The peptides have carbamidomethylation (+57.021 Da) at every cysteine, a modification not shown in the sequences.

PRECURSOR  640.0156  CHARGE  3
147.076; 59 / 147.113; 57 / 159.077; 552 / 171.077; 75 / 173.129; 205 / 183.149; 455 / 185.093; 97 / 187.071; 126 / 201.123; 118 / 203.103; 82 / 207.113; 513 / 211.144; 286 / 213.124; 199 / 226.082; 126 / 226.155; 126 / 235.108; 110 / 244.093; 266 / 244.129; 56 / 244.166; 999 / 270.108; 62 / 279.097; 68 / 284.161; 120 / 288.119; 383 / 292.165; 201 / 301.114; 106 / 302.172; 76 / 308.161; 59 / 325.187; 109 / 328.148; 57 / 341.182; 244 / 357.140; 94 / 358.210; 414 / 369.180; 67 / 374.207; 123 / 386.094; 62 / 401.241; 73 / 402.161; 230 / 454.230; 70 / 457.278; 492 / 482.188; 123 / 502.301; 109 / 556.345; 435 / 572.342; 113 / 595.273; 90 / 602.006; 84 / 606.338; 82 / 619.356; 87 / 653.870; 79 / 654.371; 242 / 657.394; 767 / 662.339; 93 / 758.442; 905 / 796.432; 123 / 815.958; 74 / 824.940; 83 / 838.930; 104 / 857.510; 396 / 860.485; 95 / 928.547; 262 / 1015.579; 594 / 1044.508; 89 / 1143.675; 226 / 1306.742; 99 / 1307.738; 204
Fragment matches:
  147.113 y1 +K
  244.166 y2 +P
  358.210 y3 +N
  457.278 y4 +V
  556.345 y5 +V
  657.394 y6 +T
  758.442 y7 +T
  857.510 y8 +V
  928.547 y9 +A
  1015.579 y10 +S
  1143.675 y11 +K
  572.342 y11++
  1306.742 y12 +Y
  653.870 y12++
  815.958 y15++ +NPI
  159.077 b2 +TG
  288.119 b3 +E
  402.161 b4 +N
  226.155 y2-H2O
  341.182 y3-NH3
  270.108 b3-H2O
  482.188 b5-NH3
  595.273 b6-NH3
  1044.508 b10-NH3
  173.129 internal VT-CO
  183.149 internal PI-CO
  185.093 internal TT-H2O
  187.071 internal GE
  201.123 internal VT
  203.103 internal TT
  211.144 internal PI
  226.082 internal EN-H2O
  244.093 internal EN
  284.161 internal VTT-H2O
  292.165 internal YK
  301.114 internal GEN
  302.172 internal VTT
  325.187 internal NPI
  374.207 internal PIY
  401.241 internal VTTV
  454.230 internal ENPI
  502.301 internal PIYK
Possible sequences:
1) TGENPIYKSAVTTVVNPK, confident
Modified residues: none; Chemical formula: C85H140N22O28; Theoretical neutral mass: 1917.0207 Da; Mass error: +2.2 ppm; Cleavages seen: 15 of 17; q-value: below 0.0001; From protein: Integrin beta-1 (Itgb1, P09055); Location: 777-794; Organism: Mus musculus; Measured neutral mass: 1917.025 Da; Order not shown by the fragments: T1-G2, P5-I6

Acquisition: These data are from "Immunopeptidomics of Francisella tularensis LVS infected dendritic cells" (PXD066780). No protease digestion was performed before the peptides were measured. Tandem mass spectra were obtained on Q Exactive.